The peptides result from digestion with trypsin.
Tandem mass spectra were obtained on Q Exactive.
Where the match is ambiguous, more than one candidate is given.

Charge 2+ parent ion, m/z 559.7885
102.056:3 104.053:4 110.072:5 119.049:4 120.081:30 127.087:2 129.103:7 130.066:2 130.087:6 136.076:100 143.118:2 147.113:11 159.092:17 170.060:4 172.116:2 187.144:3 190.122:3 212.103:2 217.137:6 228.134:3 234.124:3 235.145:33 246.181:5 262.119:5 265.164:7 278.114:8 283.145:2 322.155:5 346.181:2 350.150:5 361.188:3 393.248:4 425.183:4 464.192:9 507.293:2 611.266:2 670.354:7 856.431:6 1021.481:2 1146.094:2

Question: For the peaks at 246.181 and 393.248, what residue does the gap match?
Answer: The gap comes to 147.067. The residue that fits is phenylalanine (F), residue mass 147.068.

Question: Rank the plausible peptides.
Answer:
  YVWYNFVK (confidence 99%)

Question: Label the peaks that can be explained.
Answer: 147.11 y1 | 246.18 y2 | 393.25 y3 | 507.29 y4 | 670.35 y5 | 856.43 y6 | 129.10 y1-H2O | 130.09 y1-NH3 | 235.15 a2 | 234.12 internal-NF-CO | 262.12 internal-NF | 278.11 internal-YN | 322.16 internal-WY-CO | 350.15 internal-WY | 361.19 internal-NFV | 425.18 internal-YNF | 464.19 internal-WYN | 120.08 imm(F) | 136.08 imm(Y) | 159.09 imm(W)